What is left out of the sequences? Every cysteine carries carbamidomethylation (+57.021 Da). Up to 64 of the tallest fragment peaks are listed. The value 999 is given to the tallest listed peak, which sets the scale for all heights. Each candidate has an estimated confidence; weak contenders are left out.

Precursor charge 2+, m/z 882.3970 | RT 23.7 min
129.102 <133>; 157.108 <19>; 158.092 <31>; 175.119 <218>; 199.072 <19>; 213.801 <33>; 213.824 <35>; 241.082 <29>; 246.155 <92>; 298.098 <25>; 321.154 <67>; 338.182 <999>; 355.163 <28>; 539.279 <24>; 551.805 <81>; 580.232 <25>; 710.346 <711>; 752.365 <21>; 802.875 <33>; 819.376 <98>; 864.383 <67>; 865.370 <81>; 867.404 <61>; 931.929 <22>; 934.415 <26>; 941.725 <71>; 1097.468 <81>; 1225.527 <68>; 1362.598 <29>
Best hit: KLCHQYDGICQDAR - 90%
PTMs: only the fixed ones
Monoisotopic mass: 1762.7879 Da
Error: -4.8 ppm
Matched intensity: 21%
Cleavages seen: 7 of 13
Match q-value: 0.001
Protein's organism: Dreissena polymorpha
Precursor neutral mass: 1762.779 Da
Order taken from the database: K1-C3, G8-D12
Assigned peaks:
y1-H2O	157.11
y1-NH3	158.09
y1	175.12
y2	246.16
b4	539.28
y7	819.38
y8	934.42
y9	1097.47
y10	1225.53
y11	1362.60

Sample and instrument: Organism of origin: Dreissena polymorpha. Proteolysis was carried out with trypsin. Measured on Q Exactive.